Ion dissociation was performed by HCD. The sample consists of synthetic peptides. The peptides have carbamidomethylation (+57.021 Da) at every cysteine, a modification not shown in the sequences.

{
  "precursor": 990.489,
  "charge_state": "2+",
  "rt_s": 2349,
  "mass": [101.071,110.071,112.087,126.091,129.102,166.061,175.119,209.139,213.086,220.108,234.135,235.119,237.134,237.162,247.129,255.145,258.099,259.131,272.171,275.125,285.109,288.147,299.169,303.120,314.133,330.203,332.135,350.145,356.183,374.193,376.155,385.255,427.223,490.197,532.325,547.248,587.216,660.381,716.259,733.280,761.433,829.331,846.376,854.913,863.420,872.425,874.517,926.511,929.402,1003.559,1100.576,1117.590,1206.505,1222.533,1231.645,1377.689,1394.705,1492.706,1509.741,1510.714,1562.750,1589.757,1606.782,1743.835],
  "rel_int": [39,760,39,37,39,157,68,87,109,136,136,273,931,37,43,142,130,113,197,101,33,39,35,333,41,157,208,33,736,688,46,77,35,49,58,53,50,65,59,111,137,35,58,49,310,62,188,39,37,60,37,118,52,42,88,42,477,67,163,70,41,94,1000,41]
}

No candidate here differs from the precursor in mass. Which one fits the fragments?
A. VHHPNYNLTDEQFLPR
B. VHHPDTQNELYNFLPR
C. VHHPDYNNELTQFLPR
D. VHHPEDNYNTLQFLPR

Option: C; peptide: VHHPDYNNELTQFLPR. Compare the matched b and y ions: 12 for A, 12 for B, 18 for C and 13 for D.

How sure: 0.99
Ions assigned:
| m/z | ion |
|---|---|
| 175.119 | y1 |
| 272.171 | y2 |
| 385.255 | y3 |
| 532.325 | y4 |
| 660.381 | y5 |
| 761.433 | y6 |
| 874.517 | y7 |
| 1003.559 | y8 |
| 1117.590 | y9 |
| 1231.645 | y10 |
| 1394.705 | y11 |
| 1509.741 | y12 |
| 1606.782 | y13 |
| 1743.835 | y14 |
| 872.425 | y14 2+ |
| 237.134 | b2 |
| 374.193 | b3 |
| 854.913 | b14 2+ |
| 255.145 | y2-NH3 |
| 1100.576 | y9-NH3 |
| 1377.689 | y11-NH3 |
| 1492.706 | y12-NH3 |
| 1589.757 | y13-NH3 |
| 863.420 | y14-H2O 2+ |
| 356.183 | b3-H2O |
| 209.139 | a2 |
| 213.086 | internal PD |
| 235.119 | internal HP |
| 247.129 | internal HH-CO |
| 275.125 | internal HH |
| 350.145 | internal HPD |
| 490.197 | internal PDYN |
| 733.280 | internal PDYNNE |
| 101.071 | Imm-Q |
| 110.071 | Imm-H |
| 112.087 | Imm-R-NH3 |